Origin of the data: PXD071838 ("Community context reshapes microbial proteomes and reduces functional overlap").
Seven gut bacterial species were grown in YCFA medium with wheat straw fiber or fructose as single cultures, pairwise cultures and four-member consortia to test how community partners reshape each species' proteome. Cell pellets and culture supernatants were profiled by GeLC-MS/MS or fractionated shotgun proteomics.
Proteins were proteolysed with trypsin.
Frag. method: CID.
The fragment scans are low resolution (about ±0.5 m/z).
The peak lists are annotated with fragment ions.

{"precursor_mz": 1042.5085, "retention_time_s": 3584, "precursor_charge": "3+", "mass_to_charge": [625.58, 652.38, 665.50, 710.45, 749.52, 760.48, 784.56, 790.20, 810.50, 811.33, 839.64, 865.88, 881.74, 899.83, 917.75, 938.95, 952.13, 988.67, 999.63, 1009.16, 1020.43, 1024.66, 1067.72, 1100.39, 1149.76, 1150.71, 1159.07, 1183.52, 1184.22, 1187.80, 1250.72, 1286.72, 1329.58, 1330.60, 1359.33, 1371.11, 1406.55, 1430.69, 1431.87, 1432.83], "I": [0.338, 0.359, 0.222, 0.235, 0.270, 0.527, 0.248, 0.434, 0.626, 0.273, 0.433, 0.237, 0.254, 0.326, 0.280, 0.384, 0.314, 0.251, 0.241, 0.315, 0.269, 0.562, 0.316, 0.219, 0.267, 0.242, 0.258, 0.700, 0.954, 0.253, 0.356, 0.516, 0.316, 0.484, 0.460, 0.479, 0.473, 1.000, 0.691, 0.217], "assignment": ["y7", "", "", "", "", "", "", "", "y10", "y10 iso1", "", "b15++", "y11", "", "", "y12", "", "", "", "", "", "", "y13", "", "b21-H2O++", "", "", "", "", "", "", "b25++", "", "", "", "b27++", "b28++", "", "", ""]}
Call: M[Oxidation]KNYTITVN[Deamidated]GNVYDVTVEEGAGGAAPAAAPK (toss-up, 55%); alternatively M[Oxidation]KNYTITVNGN[Deamidated]VYDVTVEEGAGGAAPAAAPK (long shot, 15%); alternatively M[Oxidation]KN[Deamidated]YTITVNGNVYDVTVEEGAGGAAPAAAPK (long shot, 10%)
Species: Butyrivibrio fibrisolvens